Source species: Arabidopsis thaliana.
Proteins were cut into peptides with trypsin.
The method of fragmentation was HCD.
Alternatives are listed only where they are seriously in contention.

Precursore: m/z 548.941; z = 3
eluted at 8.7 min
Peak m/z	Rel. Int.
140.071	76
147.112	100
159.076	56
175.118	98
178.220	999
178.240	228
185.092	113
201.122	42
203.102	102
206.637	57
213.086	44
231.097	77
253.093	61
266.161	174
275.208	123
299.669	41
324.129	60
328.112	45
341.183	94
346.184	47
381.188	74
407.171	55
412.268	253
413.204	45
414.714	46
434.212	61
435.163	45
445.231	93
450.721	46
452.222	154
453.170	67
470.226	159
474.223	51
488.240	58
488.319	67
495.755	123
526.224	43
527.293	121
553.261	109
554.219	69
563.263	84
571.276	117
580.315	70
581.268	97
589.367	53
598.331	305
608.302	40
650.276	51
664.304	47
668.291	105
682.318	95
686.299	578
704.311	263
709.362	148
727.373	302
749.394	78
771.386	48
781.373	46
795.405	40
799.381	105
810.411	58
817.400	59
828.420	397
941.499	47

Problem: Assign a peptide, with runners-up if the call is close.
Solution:
- ETKETDITEADHKK	very strong, 99%

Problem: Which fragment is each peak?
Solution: 147.112 y1 | 203.102 a2 | 206.637 y3++ | 213.086 b2-H2O | 231.097 b2 | 253.093 int(DH) | 266.161 int(HK) | 275.208 y2 | 299.669 y5++ | 324.129 int(ADH) | 341.183 b3-H2O | 381.188 int(DHK) | 412.268 y3 | 414.714 y7++ | 450.721 b8-H2O++ | 452.222 int(ADHK) | 453.170 int(EADH) | 470.226 b4-H2O | 474.223 int(KETD) | 488.240 b4 | 527.293 y4 | 571.276 b5-H2O | 580.315 y5-H2O | 598.331 y5 | 686.299 b6-H2O | 704.311 b6 | 709.362 y6-H2O | 727.373 y6 | 799.381 b7-H2O | 810.411 y7-H2O | 817.400 b7 | 828.420 y7 | 941.499 y8

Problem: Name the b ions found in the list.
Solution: b2, b4, b6 and b7.